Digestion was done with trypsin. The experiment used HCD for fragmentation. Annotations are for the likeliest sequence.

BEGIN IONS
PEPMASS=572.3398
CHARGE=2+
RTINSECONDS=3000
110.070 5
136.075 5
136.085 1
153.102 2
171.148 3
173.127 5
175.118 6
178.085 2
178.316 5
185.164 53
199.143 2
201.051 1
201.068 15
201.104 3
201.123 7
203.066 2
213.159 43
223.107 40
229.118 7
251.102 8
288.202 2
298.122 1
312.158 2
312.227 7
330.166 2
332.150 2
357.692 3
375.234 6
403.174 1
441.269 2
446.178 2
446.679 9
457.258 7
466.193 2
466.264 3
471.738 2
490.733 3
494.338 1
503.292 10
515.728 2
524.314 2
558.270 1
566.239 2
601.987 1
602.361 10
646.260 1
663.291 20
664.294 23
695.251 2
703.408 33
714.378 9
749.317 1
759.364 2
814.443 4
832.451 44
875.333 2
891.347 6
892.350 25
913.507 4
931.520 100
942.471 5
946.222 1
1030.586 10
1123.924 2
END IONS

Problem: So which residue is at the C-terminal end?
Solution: Arginine, R.

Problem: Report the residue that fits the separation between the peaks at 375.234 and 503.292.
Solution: Here the gap is 128.058, a match for glutamine (Q) with its residue mass of 128.059.

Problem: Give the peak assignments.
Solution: {"171.148": "internal VV-CO", "173.127": "internal TV-CO", "175.118": "y(1)", "185.164": "a(2)", "199.143": "internal VV", "201.123": "internal TV", "213.159": "b(2)", "229.118": "internal VE", "288.202": "y(2)", "312.227": "b(3)", "330.166": "internal VET", "375.234": "y(3)", "441.269": "b(4)", "457.258": "y(8)-H2O^2", "466.264": "y(8)^2", "503.292": "y(4)", "602.361": "y(5)", "703.408": "y(6)", "814.443": "y(7)-H2O", "832.451": "y(7)", "913.507": "y(8)-H2O", "931.520": "y(8)", "1030.586": "y(9)"}

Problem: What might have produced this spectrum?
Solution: IVVETVQSLR [99%]